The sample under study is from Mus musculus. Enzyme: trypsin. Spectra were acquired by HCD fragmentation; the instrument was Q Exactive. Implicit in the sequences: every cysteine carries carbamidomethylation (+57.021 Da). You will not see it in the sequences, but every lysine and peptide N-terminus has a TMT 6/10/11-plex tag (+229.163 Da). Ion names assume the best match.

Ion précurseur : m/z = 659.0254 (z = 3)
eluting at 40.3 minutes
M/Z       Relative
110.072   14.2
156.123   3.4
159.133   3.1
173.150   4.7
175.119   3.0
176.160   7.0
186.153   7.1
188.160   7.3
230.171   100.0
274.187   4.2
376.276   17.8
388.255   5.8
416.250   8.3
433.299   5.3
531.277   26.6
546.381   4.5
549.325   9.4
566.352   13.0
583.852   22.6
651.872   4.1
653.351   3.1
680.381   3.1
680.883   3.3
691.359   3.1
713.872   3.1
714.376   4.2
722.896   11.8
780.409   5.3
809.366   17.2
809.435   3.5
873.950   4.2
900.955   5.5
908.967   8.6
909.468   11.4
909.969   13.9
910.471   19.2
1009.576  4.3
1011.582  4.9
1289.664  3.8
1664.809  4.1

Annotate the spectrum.
intact tag 230.171
b2 531.277
y5++ 583.852
y1 376.276
b4 809.366
y2 566.352
y7++ 722.896
y2-NH3 549.325
b1 416.250
a1 388.255
y8++ 780.409
y7-NH3++ 714.376
y4 809.435
p-NH3+++ 653.351

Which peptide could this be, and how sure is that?
WDYDKNEW[Trp->Kynurenin]K (fairly high)

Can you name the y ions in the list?
y1, y2, y4, y5, y7 and y8.